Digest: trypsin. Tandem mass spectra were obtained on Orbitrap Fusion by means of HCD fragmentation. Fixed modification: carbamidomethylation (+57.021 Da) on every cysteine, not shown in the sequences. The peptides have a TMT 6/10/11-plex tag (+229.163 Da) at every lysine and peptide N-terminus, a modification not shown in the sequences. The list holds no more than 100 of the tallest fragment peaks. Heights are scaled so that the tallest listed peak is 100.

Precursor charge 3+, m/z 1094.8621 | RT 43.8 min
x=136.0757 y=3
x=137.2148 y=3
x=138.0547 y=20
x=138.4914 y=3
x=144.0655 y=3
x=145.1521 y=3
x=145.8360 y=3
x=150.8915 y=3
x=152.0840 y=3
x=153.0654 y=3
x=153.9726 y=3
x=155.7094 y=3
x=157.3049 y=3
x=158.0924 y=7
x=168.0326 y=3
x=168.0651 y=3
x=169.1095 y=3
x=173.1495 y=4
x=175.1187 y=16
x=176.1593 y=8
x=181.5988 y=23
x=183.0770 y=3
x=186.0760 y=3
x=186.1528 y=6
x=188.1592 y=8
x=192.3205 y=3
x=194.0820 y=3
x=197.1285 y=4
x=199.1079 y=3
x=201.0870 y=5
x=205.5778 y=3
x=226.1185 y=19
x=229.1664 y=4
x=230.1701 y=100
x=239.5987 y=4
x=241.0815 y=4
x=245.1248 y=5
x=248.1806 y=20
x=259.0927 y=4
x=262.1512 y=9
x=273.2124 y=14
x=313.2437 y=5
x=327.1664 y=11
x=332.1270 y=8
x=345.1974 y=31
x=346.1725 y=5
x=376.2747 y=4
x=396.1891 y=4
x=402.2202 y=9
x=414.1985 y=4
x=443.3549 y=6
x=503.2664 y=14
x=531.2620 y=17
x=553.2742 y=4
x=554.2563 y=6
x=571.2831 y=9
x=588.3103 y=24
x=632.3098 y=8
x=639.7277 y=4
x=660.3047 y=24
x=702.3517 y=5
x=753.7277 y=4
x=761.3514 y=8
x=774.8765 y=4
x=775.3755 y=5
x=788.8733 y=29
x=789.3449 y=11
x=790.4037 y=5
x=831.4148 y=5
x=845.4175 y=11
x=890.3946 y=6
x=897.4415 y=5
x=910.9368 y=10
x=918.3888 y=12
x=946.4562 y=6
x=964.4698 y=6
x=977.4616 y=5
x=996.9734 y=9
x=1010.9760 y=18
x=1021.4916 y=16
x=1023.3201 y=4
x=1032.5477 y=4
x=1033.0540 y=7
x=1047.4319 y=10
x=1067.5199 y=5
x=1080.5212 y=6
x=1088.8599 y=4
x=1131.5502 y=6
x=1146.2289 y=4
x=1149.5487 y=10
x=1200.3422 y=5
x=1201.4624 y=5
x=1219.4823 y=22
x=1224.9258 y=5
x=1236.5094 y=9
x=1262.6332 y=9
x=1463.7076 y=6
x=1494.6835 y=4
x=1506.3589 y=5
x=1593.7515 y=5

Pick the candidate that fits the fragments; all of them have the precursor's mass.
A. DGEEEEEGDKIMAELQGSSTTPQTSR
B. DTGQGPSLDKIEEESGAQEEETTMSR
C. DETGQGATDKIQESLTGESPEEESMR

A
Matches among the b and y ions: 25 for A, 5 for B and 3 for C.

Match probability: 0.99
Ions assigned: 230.1701 -> intact tag, 345.1974 -> b1+, 788.8733 -> b10++, 588.3103 -> y5+, 660.3047 -> b4+, 1219.4823 -> b9+, 226.1185 -> PQ internal, 1010.9760 -> b14++, 531.2620 -> b3+, 175.1187 -> y1+, 1021.4916 -> y10+, 503.2664 -> a3+, 918.3888 -> b6+, 789.3449 -> b5+, 845.4175 -> b11++, 327.1664 -> TPQ internal, 910.9368 -> b12++, 1149.5487 -> y11+, 1047.4319 -> b7+, 262.1512 -> y2+, 402.2202 -> b2+, 571.2831 -> y5-NH3+, 1262.6332 -> y12+, 332.1270 -> MAE internal, 761.3514 -> a5+, 632.3098 -> a4+, 158.0924 -> y1-NH3+, 1033.0540 -> y17++ isotope, 890.3946 -> a6+, 946.4562 -> b13++, 964.4698 -> y9+, 1131.5502 -> b16++, 1067.5199 -> b15++, 1593.7515 -> y15+, 790.4037 -> y7+, 245.1248 -> y2-NH3+, 1201.4624 -> b9-H2O+, 346.1725 -> y3-NH3+, 201.0870 -> AE internal, 259.0927 -> EE internal, 241.0815 -> EE-H2O internal, 414.1985 -> PQTS internal, 1032.5477 -> y17++, 1088.8599 -> precursor-H2O+++, 199.1079 -> TP internal, 183.0770 -> AE-H2O internal